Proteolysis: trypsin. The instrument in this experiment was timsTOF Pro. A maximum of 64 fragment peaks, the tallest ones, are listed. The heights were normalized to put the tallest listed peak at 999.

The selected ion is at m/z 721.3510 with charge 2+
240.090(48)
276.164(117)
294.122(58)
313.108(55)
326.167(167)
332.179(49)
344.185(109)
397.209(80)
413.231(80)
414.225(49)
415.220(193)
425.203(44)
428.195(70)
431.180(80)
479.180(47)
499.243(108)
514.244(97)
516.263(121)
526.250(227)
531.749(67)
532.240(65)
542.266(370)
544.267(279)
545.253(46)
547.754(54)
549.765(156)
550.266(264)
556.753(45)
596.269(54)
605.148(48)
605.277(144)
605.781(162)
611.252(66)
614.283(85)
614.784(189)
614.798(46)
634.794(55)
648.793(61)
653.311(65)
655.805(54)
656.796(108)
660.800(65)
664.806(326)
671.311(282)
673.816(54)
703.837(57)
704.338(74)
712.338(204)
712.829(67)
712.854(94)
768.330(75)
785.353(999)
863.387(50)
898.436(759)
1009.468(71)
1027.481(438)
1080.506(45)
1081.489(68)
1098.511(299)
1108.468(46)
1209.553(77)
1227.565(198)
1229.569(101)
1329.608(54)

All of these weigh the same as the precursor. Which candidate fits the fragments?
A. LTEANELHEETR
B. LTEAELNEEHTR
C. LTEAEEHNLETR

Best fit: B

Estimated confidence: 99%
Labelled peaks: y2 276.164 | b3-18 326.167 | b3 344.185 | b4-18 397.209 | y3 413.231 | b4 415.220 | internal TEAE 431.180 | y8(2+) 514.244 | a5 516.263 | b5-18 526.250 | y4 542.266 | b5 544.267 | y9(2+) 549.765 | y10-18(2+) 605.277 | y10-17(2+) 605.781 | y10(2+) 614.283 | y5-18 653.311 | y11-18(2+) 655.805 | y11(2+) 664.806 | y5 671.311 | precursor-18(2+) 712.338 | precursor-17(2+) 712.829 | y6-17 768.330 | y6 785.353 | y7 898.436 | y8-18 1009.468 | y8 1027.481 | y9-18 1080.506 | y9-17 1081.489 | y9 1098.511 | y10-18 1209.553 | y10 1227.565